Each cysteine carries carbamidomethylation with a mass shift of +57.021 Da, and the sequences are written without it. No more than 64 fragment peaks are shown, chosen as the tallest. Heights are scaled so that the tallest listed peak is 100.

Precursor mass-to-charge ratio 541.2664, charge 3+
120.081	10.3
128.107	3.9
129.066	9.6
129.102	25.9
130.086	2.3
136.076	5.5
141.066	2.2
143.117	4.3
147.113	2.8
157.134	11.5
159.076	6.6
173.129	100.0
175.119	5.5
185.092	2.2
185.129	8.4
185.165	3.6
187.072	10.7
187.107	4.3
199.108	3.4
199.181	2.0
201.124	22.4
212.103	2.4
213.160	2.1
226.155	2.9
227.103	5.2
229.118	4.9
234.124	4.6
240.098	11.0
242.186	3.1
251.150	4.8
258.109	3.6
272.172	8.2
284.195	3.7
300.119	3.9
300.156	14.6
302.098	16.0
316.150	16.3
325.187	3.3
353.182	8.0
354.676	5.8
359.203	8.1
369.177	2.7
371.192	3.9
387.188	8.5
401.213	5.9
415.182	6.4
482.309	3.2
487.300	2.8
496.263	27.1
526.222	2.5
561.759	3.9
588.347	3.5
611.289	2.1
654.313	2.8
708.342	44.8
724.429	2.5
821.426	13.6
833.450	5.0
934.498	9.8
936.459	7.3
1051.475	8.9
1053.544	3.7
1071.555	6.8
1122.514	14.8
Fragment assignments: y1 at 175.119, y2 at 272.172, y3 at 359.203, y4 at 496.263, y5 at 611.289, y6 at 708.342, y6++ at 354.676, y7 at 821.426, y8 at 936.459, y9 at 1051.475, y10 at 1122.514, y10++ at 561.759, b2 at 201.124, b3 at 316.150, b4 at 387.188, b4-H2O at 369.177, a2 at 173.129, int AI-CO at 157.134, int DA-CO at 159.076, int SP at 185.092, int AI at 185.129, int DA at 187.072, int LD at 229.118, int LDA at 300.156, int ADD at 302.098, int DAIA at 371.192, int IADD at 415.182
Suggested sequence: SLDAIADDLPDHSPR (0.99)
Mods: none
Theoretical neutral mass: 1620.7744 Da
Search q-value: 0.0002
Precursor neutral mass: 1620.777 Da
Residues the ladder does not order: S1-L2

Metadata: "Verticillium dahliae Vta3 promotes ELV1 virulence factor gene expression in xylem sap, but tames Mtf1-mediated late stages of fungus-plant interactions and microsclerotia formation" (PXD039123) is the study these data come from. organism=Verticillium dahliae JR2. Conditions of this sample: strain: JR2; material: mycelium; medium: potato dextrose medium; time: 5 days growth; extract: GFP-Trap pull-down eluate. Protease for the digest: trypsin. MS/MS acquired on Q Exactive HF. Charge deconvolution was applied to those fragments whose charge was readable.